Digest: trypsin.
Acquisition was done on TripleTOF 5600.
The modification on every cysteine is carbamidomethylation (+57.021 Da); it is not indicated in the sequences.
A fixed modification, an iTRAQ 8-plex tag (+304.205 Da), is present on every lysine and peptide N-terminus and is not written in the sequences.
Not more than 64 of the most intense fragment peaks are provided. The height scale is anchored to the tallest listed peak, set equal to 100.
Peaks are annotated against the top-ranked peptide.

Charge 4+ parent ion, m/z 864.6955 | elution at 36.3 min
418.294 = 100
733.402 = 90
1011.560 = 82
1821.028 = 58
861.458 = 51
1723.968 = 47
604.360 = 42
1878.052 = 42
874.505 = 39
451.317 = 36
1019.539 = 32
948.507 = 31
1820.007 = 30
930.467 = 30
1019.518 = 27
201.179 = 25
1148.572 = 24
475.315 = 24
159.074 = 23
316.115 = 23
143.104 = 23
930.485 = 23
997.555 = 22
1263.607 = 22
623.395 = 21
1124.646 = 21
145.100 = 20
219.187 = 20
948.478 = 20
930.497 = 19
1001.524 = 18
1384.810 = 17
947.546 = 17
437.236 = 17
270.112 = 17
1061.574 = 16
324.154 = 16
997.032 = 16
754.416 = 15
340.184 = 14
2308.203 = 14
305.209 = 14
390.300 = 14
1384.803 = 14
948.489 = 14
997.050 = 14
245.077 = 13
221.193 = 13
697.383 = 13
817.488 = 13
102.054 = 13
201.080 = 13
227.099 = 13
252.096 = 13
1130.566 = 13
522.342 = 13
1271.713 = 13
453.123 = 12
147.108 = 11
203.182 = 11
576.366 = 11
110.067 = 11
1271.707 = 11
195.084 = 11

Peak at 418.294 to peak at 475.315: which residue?
The distance between the peaks is 57.021, which fits the residue mass of glycine (G), 57.021.

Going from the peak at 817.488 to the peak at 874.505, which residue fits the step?
The step is 57.017; glycine (G) has residue mass 57.021 and matches it.

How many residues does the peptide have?
Its length is 27 residues.

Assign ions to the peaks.
immonium E: 102.054
int(ED): 245.077
int(GEE): 316.115
int(PPE): 324.154
int(PEL): 340.184
a1: 390.300
b1: 418.294
int(PPEL): 437.236
y1: 451.317
b2: 475.315
a3: 576.366
b3: 604.360
y3: 623.395
b4: 733.402
y5: 817.488
b5: 861.458
y6: 874.505
b6-H2O: 930.485
b6: 948.489
y16(2+): 997.050
y16(2+)+i: 997.555
b7-H2O: 1001.524
y7: 1011.560
b7: 1019.539
y17(2+): 1061.574
y8: 1124.646
b8-H2O: 1130.566
b8: 1148.572
b9: 1263.607
y9: 1271.713
y10: 1384.803
y13: 1723.968
y14: 1821.028
y15: 1878.052
y19: 2308.203

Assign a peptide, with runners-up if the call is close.
IGEEQSAEDAEDGPPELLFIHGGHTAK
Estimated probability: 99%
Other candidates: none close

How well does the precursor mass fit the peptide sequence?
Taking 864.6939 as the calculated m/z, the error equals +1.8 ppm.